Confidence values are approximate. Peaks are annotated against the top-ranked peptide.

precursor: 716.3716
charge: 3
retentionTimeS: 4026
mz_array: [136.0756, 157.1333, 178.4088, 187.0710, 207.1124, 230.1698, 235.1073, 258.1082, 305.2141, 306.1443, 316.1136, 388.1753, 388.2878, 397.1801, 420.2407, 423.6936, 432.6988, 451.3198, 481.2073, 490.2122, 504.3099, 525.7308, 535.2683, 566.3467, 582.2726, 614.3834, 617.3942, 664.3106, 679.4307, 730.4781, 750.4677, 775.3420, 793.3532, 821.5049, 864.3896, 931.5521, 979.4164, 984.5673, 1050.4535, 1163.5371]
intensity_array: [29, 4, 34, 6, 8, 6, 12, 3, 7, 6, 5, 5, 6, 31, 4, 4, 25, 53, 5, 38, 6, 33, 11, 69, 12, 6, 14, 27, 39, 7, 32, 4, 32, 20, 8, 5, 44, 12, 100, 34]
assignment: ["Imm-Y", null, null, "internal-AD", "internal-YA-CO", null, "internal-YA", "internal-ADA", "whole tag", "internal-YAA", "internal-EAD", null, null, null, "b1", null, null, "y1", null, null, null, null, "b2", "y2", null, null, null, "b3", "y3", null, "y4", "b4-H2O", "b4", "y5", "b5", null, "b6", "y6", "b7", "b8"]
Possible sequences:
* [TMTpro]-DDEEADAIYAALDK[TMTpro] | 0.99
PTMs: a TMTpro tag on the N-terminus and a TMTpro tag on K14
Formula: C81[13C]14H149N17[15N]4O34
Monoisotopic mass: 2146.0927 Da
Matched intensity: 70%
Backbone bonds with an ion: 13 of 13
Protein: Pre-mRNA-processing factor 6 (PRPF6, O94906)
Protein positions: 97-110
Organism: Homo sapiens
Neutral mass: 2146.093 Da

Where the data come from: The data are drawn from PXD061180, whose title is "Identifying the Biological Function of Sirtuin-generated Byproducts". Taxon: Homo sapiens. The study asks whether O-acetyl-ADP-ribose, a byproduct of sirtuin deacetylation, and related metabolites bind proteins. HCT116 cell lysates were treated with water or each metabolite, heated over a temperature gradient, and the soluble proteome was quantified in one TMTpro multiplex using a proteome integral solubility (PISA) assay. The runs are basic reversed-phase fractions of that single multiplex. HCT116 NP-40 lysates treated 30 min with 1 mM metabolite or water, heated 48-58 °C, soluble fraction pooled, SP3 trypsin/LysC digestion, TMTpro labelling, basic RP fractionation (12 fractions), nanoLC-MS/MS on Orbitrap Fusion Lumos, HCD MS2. Experimental condition: strain: HCT116; material: cell lysate; extract: soluble fraction after 48-58 °C heat gradient; multiplexed treatments: water control, O-acetyl-ADP-ribose, ADP-ribose, nicotinamide, NAD, AMP (1 mM each). Cleaved with trypsin. Fragmentation: HCD; instrument: Orbitrap Fusion Lumos.